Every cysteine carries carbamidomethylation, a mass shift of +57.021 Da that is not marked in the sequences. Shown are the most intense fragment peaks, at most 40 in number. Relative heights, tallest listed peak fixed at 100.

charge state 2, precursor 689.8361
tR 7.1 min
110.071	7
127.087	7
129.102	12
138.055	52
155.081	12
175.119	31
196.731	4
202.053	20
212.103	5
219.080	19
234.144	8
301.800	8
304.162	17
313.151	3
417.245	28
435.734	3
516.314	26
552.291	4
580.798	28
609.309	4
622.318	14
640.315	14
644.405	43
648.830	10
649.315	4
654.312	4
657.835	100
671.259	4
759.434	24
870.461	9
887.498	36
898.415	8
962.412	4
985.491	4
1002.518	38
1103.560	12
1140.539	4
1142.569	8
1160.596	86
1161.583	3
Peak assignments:
ion	m/z
b2-CH4SO	155.081
y1	175.119
b3-CH4SO	212.103
b2	219.080
y2	304.162
b4-CH4SO	313.151
y3	417.245
y7-NH3(2+)	435.734
y4	516.314
y9(2+)	552.291
y10(2+)	580.798
y11-CH4SO(2+)	622.318
y5	644.405
y11(2+)	654.312
precursor-CH4SO(2+)	657.835
b7-CH4SO	671.259
y6	759.434
y7-NH3	870.461
y7	887.498
b9	962.412
y8-NH3	985.491
y8	1002.518
y9	1103.560
y10-H2O	1142.569
y10	1160.596
Ranking:
#1 AM(ox)GTDQDKVIER	99%
PTMs: oxidation on M2
From protein: ABC transporter domain-containing protein (SMACR_09589, A0A8S8ZD37)
Observed mass: 1377.658 Da
Residues the ladder does not order: none

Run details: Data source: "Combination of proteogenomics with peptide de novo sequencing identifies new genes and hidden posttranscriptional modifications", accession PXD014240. The sample material stems from Sordaria macrospora. The sample: strain: R19027 (wild type); genotype: wild type; genome: PRJNA391581; material: mycelium; time: 7 days; medium: BMM liquid medium; method: trypsin digestion, pH 8. Digest: trypsin.